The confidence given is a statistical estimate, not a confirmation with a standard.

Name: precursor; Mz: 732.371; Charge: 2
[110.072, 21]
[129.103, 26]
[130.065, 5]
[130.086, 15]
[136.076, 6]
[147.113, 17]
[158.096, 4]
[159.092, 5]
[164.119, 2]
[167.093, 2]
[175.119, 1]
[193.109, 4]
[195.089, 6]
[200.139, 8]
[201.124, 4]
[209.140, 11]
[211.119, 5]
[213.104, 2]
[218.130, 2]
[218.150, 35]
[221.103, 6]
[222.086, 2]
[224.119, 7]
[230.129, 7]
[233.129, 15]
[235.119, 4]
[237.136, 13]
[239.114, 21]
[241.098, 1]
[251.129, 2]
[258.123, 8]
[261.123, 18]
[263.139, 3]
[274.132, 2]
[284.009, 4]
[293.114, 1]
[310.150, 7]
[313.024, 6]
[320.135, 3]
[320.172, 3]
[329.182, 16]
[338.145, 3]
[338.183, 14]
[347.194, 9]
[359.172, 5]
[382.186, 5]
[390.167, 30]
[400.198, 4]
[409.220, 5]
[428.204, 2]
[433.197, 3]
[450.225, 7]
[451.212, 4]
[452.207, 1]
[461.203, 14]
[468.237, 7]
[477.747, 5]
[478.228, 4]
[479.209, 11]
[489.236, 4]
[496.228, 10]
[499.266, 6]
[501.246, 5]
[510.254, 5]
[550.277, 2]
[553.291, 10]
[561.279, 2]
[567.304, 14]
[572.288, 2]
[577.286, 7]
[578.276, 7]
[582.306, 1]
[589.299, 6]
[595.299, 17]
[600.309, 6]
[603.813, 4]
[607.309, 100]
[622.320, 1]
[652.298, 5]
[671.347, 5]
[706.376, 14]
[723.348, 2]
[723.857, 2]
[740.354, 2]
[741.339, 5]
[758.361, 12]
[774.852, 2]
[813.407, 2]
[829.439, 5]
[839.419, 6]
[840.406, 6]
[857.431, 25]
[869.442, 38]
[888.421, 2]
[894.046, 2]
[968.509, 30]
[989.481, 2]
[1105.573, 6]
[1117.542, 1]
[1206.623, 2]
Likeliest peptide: WATHVYVPYEAK (almost certain, 99%)
Chemical formula: C71H98N16O18; Intensity explained: 82%; Cleavages seen: 10 of 11; Source protein: U6 snRNA phosphodiesterase 1 (USB1, Q9BQ65); Measured neutral mass: 1462.727 Da
Fragment ions: {"imm. H": 110.072, "y1-18": 129.103, "y1-17": 130.086, "imm. Y": 136.076, "y1": 147.113, "imm. W": 159.092, "y2-18": 200.139, "y2-17": 201.124, "internal-HV-28": 209.140, "internal-TH-28": 211.119, "y2": 218.150, "internal-TH-18": 221.103, "a2": 230.129, "internal-PY-28": 233.129, "internal-HV": 237.136, "internal-TH": 239.114, "b2": 258.123, "internal-PY": 261.123, "internal-VY": 263.139, "internal-YE": 293.114, "internal-ATH": 310.150, "internal-THV-18": 320.172, "y3-18": 329.182, "internal-THV": 338.183, "y3": 347.194, "b3": 359.172, "internal-PYE": 390.167, "internal-HVY": 400.198, "internal-ATHV": 409.220, "internal-PYEA": 461.203, "a4": 468.237, "b8^2": 477.747, "internal-VPYE": 489.236, "b4": 496.228, "internal-HVYV": 499.266, "internal-THVY": 501.246, "y4": 510.254, "b9-18^2": 550.277, "y9^2": 553.291, "a5": 567.304, "b5-18": 577.286, "y5-18": 589.299, "b5": 595.299, "y10^2": 603.813, "y5": 607.309, "y6": 706.376, "precursor-17^2": 723.857, "b6-18": 740.354, "b6": 758.361, "a7": 829.439, "b7-18": 839.419, "b7": 857.431, "y7": 869.442, "y8": 968.509, "y9": 1105.573, "b9": 1117.542, "y10": 1206.623}

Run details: Source species: Homo sapiens. Fragmentation technique: HCD.